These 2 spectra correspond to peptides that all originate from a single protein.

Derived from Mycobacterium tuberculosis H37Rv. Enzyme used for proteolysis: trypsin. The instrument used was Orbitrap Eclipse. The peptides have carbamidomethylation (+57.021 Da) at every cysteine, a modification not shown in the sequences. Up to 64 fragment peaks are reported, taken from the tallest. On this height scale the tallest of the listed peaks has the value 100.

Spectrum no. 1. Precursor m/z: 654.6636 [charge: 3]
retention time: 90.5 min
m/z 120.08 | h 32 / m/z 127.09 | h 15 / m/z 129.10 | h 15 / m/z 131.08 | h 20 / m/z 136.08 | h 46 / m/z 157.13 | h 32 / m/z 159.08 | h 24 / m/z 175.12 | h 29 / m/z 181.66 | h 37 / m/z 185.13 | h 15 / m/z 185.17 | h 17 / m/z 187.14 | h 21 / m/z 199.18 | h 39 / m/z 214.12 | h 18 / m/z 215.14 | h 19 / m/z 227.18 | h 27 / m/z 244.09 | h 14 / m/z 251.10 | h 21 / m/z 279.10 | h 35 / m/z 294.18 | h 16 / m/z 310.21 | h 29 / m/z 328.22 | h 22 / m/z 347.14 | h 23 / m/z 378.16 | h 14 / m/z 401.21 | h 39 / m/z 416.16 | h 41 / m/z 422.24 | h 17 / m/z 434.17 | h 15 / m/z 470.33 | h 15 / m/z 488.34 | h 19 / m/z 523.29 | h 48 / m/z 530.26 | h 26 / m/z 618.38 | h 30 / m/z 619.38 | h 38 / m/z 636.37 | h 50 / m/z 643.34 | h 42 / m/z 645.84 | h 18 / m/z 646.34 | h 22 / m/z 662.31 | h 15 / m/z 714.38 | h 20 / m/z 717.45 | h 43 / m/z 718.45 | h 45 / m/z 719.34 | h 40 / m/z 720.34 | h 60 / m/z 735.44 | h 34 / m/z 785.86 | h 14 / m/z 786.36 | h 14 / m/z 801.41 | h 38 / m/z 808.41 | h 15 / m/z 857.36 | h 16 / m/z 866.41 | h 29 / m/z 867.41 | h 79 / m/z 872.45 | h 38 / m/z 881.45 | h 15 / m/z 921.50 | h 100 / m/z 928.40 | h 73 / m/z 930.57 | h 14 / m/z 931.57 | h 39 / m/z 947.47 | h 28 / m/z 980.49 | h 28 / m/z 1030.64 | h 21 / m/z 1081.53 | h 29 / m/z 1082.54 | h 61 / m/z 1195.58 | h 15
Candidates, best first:
1. SAANTHM(ox)AGAIGEVLTQFK (high)
Ions assigned:
ion	m/z
y2	294.18
y3	422.24
y4	523.29
y5	636.37
y6	735.44
y8	921.50
b2	159.08
b9	857.36
b10	928.40
y1-H2O	129.10
y15-NH3 2+	801.41
a2	131.08
int M(ox)AGA	347.14
immonium F	120.08
Likely interfering peptide: ALQDLAHVGSVASALEPER/3 at m/z 655.01, with y1 175.12, b2 185.13, y3 401.21, y4 530.26, y5 643.34, y6 714.38, y8 872.45

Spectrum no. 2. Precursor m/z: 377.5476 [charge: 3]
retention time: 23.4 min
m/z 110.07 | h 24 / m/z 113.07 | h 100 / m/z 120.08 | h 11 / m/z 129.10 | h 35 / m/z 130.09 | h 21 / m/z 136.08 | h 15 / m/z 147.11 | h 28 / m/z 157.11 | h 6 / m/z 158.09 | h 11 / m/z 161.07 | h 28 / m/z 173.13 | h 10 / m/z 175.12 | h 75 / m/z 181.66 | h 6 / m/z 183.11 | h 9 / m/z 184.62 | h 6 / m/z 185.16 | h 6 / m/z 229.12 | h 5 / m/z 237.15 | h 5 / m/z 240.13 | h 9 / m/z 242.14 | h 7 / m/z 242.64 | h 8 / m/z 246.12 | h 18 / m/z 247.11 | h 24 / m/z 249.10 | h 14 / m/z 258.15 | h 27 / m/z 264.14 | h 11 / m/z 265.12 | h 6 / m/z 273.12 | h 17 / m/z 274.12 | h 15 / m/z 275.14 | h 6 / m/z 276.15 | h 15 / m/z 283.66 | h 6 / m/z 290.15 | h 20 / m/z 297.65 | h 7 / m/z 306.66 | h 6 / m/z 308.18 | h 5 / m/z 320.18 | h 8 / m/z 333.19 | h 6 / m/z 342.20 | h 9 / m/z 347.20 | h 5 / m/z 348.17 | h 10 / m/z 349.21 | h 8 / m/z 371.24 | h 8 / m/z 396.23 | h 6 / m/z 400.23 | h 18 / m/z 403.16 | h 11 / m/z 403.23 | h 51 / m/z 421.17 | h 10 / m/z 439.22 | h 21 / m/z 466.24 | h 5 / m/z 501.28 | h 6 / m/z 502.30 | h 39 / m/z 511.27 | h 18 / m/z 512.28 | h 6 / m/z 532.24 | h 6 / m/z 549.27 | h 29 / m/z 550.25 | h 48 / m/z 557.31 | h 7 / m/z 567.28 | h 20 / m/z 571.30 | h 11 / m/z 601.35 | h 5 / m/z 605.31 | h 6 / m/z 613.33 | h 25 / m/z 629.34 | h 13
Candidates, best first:
1. RKDTQVLDR (high)
Ions assigned:
ion	m/z
y1	175.12
y2	290.15
y3	403.23
y4	502.30
b3	400.23
b4	501.28
b5	629.34
y1-H2O	157.11
y1-NH3	158.09
y2-NH3	273.12
y5-NH3	613.33
b4-H2O 2+	242.14
b5-NH3 2+	306.66
a5	601.35

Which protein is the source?
DNA translocase FtsK (ftsK, P9WNA3).

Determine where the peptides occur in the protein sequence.
RKDTQVLDR (328-336), SAANTHMAGAIGEVLTQFK (360-378).

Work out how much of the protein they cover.
Together they cover 28 out of 831 residues (3%).